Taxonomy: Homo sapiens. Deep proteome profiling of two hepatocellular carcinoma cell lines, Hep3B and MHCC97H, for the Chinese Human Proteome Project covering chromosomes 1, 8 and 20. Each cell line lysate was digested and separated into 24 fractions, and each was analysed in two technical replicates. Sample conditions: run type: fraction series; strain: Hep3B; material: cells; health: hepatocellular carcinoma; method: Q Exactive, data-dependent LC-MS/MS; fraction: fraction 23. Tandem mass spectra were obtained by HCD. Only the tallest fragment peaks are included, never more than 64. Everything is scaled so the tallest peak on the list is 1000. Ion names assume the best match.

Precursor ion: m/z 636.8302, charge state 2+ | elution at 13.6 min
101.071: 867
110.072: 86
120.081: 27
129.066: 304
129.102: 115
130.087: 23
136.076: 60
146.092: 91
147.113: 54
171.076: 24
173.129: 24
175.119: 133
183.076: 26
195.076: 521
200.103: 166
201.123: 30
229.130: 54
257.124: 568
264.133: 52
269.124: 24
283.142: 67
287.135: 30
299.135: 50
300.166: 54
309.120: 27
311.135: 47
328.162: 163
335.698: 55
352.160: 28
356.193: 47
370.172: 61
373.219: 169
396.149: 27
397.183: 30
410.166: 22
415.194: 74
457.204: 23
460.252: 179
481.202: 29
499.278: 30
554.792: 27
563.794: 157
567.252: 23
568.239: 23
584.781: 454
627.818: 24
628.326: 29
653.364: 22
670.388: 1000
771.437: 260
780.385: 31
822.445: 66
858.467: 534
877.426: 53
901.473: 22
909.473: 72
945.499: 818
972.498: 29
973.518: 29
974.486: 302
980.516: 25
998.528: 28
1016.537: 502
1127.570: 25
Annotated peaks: [(101.071, "a2+"), (129.066, "b2+"), (173.129, "internal-LS-CO"), (175.119, "y1+"), (200.103, "internal-AQ"), (201.123, "internal-LS"), (229.130, "a3+"), (257.124, "b3+"), (269.124, "internal-QAS-H2O"), (287.135, "internal-QAS"), (300.166, "a4+"), (311.135, "b4-NH3+"), (328.162, "b4+"), (335.698, "y6++"), (356.193, "y3-NH3+"), (373.219, "y3+"), (397.183, "b5-H2O+"), (415.194, "b5+"), (460.252, "y4+"), (563.794, "y11-H2O++"), (653.364, "y6-NH3+"), (670.388, "y6+"), (771.437, "y7+"), (858.467, "y8+"), (945.499, "y9+"), (998.528, "y10-H2O+"), (1016.537, "y10+"), (1127.570, "y11-NH3+")]
Sequences that fit: {"GAQASSTPLSPTR": "secure, 99%"}
PTMs: none
Elemental formula: C52H89N17O20
Theoretical neutral mass: 1271.6470 Da
Error: -0.9 ppm
Bond coverage: 9 of 12
Organism: Homo sapiens
Observed mass: 1271.646 Da
Order not fixed by the main ion series: G1-A2, P8-L9, P11-T12